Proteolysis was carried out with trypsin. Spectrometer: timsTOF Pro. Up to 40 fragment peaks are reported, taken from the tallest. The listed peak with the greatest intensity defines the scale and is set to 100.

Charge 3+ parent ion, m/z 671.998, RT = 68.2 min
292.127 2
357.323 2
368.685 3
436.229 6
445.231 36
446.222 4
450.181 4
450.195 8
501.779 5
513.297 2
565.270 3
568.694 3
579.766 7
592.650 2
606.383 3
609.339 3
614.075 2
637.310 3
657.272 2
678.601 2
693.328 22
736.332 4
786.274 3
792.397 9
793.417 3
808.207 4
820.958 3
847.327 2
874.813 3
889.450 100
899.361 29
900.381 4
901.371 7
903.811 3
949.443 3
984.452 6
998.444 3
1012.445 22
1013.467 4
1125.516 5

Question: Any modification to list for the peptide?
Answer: Yes, it has oxidation on M3 and dioxidation on M7.

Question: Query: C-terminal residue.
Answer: Arginine, R.

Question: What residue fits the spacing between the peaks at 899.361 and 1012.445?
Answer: Subtraction gives 113.084, which matches the residue mass of leucine or isoleucine (L/I) (113.084).

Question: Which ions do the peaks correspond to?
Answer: 436.23: y3, 445.23: y8²⁺, 565.27: y4, 693.33: y6, 736.33: b6, 792.40: y7, 889.45: y8, 899.36: b7, 984.45: a8, 1012.45: b8

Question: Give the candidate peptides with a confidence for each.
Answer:
* LAM[+15.9949]QEFM[+31.9898]ILPVGAENFR [90%]

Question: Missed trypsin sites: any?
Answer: No.

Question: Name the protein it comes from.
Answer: Alpha-enolase (ENO1, Q9XSJ4), residues 163 to 179.

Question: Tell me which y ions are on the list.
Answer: y3, y4, y6, y7 and y8.